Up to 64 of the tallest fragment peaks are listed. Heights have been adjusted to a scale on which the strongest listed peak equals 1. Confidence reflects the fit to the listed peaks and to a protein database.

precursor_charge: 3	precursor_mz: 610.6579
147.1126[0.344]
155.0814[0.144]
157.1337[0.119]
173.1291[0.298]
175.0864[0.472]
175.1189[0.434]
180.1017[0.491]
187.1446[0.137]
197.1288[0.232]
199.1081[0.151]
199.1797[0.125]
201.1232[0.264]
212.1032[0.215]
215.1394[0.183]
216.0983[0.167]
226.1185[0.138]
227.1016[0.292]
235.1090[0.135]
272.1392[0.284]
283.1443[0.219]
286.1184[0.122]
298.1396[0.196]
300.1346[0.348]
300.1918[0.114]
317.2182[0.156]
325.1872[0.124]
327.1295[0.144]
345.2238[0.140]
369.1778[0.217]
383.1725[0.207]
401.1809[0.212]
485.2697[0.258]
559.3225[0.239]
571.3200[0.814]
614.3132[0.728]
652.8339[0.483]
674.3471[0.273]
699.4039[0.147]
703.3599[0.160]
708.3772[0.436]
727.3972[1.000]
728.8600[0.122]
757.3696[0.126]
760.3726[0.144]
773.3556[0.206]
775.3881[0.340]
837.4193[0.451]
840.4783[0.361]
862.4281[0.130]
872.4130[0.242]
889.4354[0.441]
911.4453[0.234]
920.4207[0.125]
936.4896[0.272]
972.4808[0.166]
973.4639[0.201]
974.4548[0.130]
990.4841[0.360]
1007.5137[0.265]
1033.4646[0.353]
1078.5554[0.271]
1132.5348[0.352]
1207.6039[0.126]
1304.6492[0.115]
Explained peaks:
147.1126 y1+
226.1185 b3-NH3+
300.1918 y3-NH3+
317.2182 y3+
485.2697 b5+
559.3225 y5+
614.3132 b6+
674.3471 y6+
699.4039 a7+
727.3972 b7+
757.3696 b14++
775.3881 y7+
840.4783 b8+
872.4130 y8-NH3+
889.4354 y8+
972.4808 y9-H2O+
973.4639 y9-NH3+
990.4841 y9+
Ranked matches:
  KGGEIEILTNTDNQGIK, near certain, 99%
PTMs: none | Chemical formula: C77H132N22O29 | Theoretical neutral mass: 1828.9531 Da | Error: -0.6 ppm | Intensity explained: 33% | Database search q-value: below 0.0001 | Protein match: IQ motif containing GTPase activating protein 2 (Iqgap2, A0A8I6AM38)
Probable co-eluting peptide: IM[Oxidation]DPNIVGSEHYDVAR, 3+, precursor 611.29. Ions: y1+ 175.1189, y3+ 345.2238, y6+ 760.3726, y9+ 1033.4646, y10+ 1132.5348

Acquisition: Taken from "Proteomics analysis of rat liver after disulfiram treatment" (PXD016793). The sample under study is from Rattus norvegicus. Sample conditions: strain: Sprague-Dawley; material: liver; treatment: none (standard diet alone); dose: 0 mg/kg body weight; medium: standard diet; time: 12 weeks. Proteolysis was carried out with trypsin. Instrument and fragmentation method: Q Exactive, HCD.